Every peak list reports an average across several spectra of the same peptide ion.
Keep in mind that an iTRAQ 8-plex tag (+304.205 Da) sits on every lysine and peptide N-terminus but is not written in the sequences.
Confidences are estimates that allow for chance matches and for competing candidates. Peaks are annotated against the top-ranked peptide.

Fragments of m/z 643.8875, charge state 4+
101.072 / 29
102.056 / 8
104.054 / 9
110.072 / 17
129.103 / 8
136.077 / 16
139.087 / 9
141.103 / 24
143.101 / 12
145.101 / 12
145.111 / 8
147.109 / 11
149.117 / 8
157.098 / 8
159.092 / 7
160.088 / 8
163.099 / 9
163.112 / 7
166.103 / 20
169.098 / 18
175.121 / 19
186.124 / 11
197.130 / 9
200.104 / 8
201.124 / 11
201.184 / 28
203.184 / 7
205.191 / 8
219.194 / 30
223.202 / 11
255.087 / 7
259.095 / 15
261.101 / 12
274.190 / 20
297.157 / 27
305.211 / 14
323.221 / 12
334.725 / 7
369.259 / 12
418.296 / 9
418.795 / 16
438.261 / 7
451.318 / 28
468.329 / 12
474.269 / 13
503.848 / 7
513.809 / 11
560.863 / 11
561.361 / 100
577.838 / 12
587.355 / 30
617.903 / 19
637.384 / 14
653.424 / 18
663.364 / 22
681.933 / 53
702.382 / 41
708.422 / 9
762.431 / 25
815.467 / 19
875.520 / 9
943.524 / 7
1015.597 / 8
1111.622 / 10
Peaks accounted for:
- y1, 175.12
- y2, 274.19
- y4, 474.27
- y5, 587.36
- y6, 702.38
- y7, 815.47
- y8, 943.52
- y10, 1111.62
- b1(2+), 369.26
- b2(2+), 418.80
- b3(2+), 468.33
- b4(2+), 503.85
- b5(2+), 561.36
- b6(2+), 617.90
- b7(2+), 653.42
- b8(2+), 681.93
- internal-PAQ, 297.16
- immonium Q, 101.07
- immonium E, 102.06
- tag ion, 305.21
Peptide candidates:
1. KVVADIAGVPAQIN(+0.98)IAEVR: confident, 99%
Modifications: deamidation on N14
Share of listed intensity explained: 46%
Bonds covered: 16 of 18
Source protein: Small ribosomal subunit protein uS3 (rpsC, P0A7V3)
Position in protein: 89-107
Species: Escherichia coli

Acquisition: The sample is from Escherichia coli. The spectra were recorded with HCD fragmentation.